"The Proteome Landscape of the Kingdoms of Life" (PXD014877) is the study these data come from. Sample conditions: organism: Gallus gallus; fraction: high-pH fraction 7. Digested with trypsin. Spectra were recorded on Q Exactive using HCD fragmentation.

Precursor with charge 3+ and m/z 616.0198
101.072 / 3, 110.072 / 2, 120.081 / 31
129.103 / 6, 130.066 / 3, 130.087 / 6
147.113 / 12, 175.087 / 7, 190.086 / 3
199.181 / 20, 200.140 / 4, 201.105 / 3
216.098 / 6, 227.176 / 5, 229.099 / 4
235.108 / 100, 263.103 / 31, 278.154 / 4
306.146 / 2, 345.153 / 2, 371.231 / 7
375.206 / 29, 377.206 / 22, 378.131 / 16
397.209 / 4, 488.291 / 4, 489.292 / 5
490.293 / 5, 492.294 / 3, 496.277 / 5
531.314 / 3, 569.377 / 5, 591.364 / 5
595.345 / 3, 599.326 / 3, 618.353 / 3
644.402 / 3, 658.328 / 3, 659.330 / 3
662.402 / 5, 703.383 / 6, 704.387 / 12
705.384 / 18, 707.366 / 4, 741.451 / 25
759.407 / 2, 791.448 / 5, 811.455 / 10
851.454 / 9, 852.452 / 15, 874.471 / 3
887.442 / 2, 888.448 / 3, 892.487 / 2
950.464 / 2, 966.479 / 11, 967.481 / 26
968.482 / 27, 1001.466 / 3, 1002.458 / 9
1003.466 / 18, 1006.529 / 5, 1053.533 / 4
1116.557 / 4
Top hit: AIHGLVAETNVPLADVVK, 0.90
Modified residues: none
Molecular formula: C83H140N22O25
Error: +0.9 ppm
Intensity explained: 15%
Cleavages seen: 10 of 17
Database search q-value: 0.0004
Source protein: Xylulose kinase (XYLB, A0A8V1A9R9)
Residues: 473-490
Precursor neutral mass: 1845.038 Da
Order not fixed by the main ion series: A1-L5, A14-V17
Labelled peaks: 741.451 is y(7), 147.113 is y(1), 371.231 is y(7)²⁺, 129.103 is y(1)-H2O, 130.087 is y(1)-NH3, 662.402 is b(7), 1006.529 is b(10), 591.364 is b(6), 791.448 is b(8), 531.314 is y(5), 874.471 is b(9)-H2O, 644.402 is y(6), 492.294 is b(5), 110.072 is immonium H, 892.487 is b(9)